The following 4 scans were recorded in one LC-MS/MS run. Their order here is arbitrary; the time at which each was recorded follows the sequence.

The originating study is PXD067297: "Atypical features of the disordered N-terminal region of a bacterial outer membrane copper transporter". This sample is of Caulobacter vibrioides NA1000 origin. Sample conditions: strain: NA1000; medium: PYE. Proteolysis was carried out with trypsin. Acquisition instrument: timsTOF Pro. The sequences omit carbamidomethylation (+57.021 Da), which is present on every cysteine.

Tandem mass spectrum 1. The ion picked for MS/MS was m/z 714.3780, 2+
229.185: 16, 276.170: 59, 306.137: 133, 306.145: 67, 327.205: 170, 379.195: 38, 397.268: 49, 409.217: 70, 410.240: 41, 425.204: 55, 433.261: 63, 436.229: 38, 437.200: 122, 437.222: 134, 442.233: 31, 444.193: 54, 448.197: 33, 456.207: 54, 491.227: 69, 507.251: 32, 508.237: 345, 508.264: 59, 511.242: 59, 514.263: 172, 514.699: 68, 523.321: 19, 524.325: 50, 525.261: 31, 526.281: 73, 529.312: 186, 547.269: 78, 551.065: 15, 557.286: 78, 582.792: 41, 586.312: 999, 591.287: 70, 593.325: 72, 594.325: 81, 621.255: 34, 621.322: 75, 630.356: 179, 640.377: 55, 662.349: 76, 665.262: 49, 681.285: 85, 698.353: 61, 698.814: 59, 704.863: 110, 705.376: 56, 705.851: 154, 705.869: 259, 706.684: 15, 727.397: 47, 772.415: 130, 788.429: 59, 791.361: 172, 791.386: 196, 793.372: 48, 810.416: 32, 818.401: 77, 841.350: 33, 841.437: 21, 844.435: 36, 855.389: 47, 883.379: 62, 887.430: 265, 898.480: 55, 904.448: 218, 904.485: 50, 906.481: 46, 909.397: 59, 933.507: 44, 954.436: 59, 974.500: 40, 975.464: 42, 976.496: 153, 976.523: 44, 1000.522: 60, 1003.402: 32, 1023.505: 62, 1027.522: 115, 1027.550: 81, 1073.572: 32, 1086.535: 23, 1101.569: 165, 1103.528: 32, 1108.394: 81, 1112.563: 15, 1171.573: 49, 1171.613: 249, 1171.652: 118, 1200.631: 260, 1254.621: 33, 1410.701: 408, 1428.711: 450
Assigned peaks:
327.205  b3
410.240  b4-H2O
523.321  b5-H2O
705.376  parent-H2O²⁺
705.869  parent-NH3²⁺
727.397  b7
772.415  y7
841.437  b8
887.430  y8
1000.522  y9
1101.569  y10
1200.631  y11
Proposed sequence: NIVTLDANNNIAR (confidence 99%)
Recorded at 28.6 min

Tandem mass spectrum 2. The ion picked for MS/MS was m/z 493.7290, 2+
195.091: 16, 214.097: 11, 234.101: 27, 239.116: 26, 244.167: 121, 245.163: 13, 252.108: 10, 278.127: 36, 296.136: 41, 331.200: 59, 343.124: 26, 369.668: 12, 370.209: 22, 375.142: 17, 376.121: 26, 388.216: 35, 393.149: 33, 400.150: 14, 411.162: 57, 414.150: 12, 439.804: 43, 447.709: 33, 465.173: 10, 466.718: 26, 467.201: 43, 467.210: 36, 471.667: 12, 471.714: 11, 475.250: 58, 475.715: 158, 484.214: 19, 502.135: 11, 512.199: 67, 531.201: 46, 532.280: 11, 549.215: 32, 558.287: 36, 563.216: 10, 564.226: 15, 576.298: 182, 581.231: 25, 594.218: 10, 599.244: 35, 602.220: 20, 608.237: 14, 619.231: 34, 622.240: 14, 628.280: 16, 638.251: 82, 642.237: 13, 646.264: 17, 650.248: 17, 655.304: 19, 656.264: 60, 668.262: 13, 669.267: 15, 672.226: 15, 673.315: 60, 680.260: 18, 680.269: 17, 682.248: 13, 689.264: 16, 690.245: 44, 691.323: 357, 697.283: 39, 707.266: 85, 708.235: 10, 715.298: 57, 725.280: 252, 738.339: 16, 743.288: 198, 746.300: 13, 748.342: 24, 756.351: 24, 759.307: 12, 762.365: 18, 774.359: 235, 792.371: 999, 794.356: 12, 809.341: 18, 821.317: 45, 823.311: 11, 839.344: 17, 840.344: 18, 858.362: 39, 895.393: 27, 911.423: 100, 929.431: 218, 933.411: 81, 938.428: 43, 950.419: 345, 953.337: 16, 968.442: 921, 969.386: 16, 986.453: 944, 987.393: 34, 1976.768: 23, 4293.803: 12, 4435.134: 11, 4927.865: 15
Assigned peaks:
195.091  b2
244.167  y2
278.127  b3-H2O
296.136  b3
331.200  y3
370.209  y4-H2O
388.216  y4
393.149  b4-H2O
411.162  b4
475.250  y5
558.287  y6-H2O
576.298  y6
581.231  b6-H2O
599.244  b6
638.251  b7-H2O
656.264  b7
673.315  y7-H2O
691.323  y7
715.298  a8
725.280  b8-H2O
743.288  b8
774.359  y8-H2O
792.371  y8
840.344  b9
911.423  y9-H2O
929.431  y9
986.453  parent
Proposed sequence: GHTDTSGSPK (confidence 99%)
Recorded at 16.6 min

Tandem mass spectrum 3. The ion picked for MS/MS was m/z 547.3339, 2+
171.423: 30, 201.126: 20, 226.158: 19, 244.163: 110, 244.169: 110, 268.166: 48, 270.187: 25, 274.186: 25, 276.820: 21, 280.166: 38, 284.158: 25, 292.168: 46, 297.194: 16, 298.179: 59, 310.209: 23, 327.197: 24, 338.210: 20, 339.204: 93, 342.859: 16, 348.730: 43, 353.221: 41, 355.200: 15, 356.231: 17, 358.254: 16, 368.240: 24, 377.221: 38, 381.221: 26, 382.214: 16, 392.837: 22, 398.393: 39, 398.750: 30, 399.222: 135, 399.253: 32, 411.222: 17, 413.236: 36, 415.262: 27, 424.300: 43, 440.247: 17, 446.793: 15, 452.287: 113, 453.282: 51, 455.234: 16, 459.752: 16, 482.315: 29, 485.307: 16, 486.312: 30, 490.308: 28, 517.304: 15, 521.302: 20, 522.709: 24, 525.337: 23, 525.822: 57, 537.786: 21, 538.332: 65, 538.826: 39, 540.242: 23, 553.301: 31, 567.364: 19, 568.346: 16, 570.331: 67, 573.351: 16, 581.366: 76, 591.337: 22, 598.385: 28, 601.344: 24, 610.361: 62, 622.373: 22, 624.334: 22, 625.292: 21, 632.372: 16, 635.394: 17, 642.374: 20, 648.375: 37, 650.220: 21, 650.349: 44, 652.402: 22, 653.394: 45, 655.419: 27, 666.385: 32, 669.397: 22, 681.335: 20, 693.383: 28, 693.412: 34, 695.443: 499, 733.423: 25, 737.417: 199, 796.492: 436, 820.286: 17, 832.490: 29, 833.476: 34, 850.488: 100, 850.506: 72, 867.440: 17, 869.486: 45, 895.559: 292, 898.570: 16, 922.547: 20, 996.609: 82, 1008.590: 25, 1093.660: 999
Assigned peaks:
244.163  y2
268.166  internal PLG
280.166  b3-H2O
298.179  b3
339.204  internal PLGA
398.750  y8²⁺
399.222  b4
452.287  internal PLGAI
485.307  y5
538.332  parent-H2O²⁺
538.826  parent-NH3²⁺
581.366  y6-NH3
598.385  y6
648.375  b7-H2O
666.385  b7
695.443  y7
737.417  b8
796.492  y8
832.490  b9-H2O
850.506  b9
895.559  y9
996.609  y10
1093.660  parent
Proposed sequence: PTVTPLGAIPK (confidence 99%)
Recorded at 32.4 min

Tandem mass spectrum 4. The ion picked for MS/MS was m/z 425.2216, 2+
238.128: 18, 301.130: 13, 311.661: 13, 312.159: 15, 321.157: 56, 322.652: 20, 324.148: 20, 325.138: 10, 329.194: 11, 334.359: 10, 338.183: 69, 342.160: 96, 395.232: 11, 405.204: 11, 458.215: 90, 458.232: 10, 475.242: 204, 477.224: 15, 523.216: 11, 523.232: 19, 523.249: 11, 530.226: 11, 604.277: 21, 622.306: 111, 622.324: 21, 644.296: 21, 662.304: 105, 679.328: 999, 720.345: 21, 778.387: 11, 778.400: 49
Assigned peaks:
301.130  internal HY
311.661  y4²⁺
321.157  y2-NH3
338.183  y2
458.215  y3-NH3
475.242  y3
622.306  y4
662.304  y5-NH3
679.328  y5
778.400  y6
Proposed sequence: AVGFHYR (confidence 99%)
Recorded at 15.3 min